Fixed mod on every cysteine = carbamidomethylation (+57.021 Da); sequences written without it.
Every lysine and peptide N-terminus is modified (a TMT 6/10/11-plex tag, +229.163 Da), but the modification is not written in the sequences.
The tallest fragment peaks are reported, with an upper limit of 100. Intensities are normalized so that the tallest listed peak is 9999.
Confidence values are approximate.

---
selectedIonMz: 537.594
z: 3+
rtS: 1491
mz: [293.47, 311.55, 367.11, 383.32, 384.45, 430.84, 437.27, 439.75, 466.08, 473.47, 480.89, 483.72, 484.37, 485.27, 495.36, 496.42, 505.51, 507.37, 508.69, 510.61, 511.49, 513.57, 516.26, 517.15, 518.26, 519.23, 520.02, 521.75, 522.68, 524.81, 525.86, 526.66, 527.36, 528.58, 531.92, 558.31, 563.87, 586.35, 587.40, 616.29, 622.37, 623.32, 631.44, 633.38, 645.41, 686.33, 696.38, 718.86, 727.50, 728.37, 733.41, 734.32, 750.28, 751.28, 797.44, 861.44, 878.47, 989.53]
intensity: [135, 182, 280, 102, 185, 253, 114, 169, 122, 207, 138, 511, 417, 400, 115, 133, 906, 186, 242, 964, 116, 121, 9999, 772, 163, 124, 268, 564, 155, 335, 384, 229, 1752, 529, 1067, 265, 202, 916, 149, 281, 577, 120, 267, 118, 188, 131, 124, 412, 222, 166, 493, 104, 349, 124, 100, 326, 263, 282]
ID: NGNAFQQHYM(+15.99)R (very strong, 99%)
Mods: oxidation on M10; Theoretical neutral mass: 1609.7622 Da; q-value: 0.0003; From protein: Pogo transposable element with ZNF domain (POGZ, Q7Z3K3); Taxon: Homo sapiens; Neutral mass: 1609.760 Da; Order not shown by the fragments: N1-A4, Y9-M10
Fragment assignments: 531.92 parent-H2O^3, 558.31 a4, 563.87 b8^2, 586.35 b4, 587.40 b4+i, 622.37 y4, 623.32 y4+i, 718.86 b10^2, 733.41 b5, 734.32 b5+i, 750.28 y5, 751.28 y5+i, 861.44 b6, 878.47 y6, 989.53 b7

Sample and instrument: Sample from Homo sapiens. Sample conditions: fraction: 18. Digestion protease: trypsin. Spectra were recorded on Orbitrap Fusion Lumos using CID fragmentation. Fragment tolerance: 0.5 m/z.